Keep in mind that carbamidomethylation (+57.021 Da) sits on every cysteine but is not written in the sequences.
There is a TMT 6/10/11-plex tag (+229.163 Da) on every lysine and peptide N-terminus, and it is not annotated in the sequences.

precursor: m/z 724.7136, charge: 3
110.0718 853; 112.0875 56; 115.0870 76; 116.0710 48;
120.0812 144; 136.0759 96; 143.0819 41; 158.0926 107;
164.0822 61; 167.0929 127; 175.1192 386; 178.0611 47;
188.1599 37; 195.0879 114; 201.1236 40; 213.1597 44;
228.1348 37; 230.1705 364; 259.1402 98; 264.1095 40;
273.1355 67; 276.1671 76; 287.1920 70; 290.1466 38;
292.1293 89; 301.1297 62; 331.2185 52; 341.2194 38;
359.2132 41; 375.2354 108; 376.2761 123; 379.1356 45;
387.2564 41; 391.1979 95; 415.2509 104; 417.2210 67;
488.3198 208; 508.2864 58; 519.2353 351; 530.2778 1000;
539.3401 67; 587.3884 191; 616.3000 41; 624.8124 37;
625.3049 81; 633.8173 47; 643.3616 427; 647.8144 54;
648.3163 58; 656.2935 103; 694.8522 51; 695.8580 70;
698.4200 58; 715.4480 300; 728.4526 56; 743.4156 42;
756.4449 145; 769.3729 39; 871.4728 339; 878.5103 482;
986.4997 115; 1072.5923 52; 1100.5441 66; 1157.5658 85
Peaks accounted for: 175.1192: y1 | 276.1671: y2 | 375.2354: y3 | 488.3198: y4 | 587.3884: y5 | 715.4480: y6 | 878.5103: y7 | 508.2864: y8^2 | 1072.5923: y9 | 287.1920: b1 | 415.2509: b2 | 530.2778: b3 | 643.3616: b4 | 756.4449: b5 | 871.4728: b6 | 1100.5441: b8 | 1157.5658: b9 | 647.8144: b10^2 | 158.0926: y1-NH3 | 259.1402: y2-NH3 | 698.4200: y6-NH3 | 387.2564: a2 | 728.4526: a5 | 167.0929: internal GH-CO | 195.0879: internal GH | 201.1236: internal VT | 213.1597: internal VI | 228.1348: internal QV | 273.1355: internal HY-CO | 292.1293: internal YQ | 301.1297: internal HY | 341.2194: internal QVI | 391.1979: internal YQV | 110.0718: immonium H | 112.0875: immonium R-NH3 | 136.0759: immonium Y | 230.1705: whole tag | 648.3163: b10^2+i
Possible sequences: {"GQDLIDNN[+0.9840]GHYQVIVTR": "possible", "GQDLIDN[+0.9840]NGHYQVIVTR": "possible"}
Protein match: Titin (Ttn, A2ASS6)
Protein positions: 32853-32869
Organism: Mus musculus
Observed mass: 2171.119 Da

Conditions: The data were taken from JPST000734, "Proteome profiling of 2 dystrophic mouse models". Source organism: Mus musculus. The peptides come from proteins digested with trypsin. MS/MS on Q Exactive, fragmentation by HCD.